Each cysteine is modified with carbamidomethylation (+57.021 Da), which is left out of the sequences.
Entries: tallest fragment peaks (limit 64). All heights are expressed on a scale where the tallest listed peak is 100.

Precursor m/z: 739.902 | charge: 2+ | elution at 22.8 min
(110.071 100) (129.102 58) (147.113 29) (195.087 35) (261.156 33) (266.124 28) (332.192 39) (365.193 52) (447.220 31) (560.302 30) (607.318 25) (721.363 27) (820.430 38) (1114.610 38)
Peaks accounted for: 147.113 is y1 +K, 261.156 is y2 +N, 332.192 is y3 +A, 447.220 is y4 +D, 560.302 is y5 +L, 1114.610 is y10, 195.087 is b2 +HG, 266.124 is b3 +A, 365.193 is b4 +V, 607.318 is b6 +LE, 721.363 is b7 +N, 820.430 is b8 +V, 129.102 is y1-18, 110.071 is immonium H
Best candidate: HGAVLENVVLDANK 99%
Calculated mass: 1477.7889 Da
Share of listed intensity explained: 100%
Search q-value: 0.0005
Observed mass: 1477.789 Da
Residues the ladder does not order: H1-G2, L5-E6

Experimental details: Enzyme used for proteolysis: trypsin. Source instrument: Orbitrap Astral.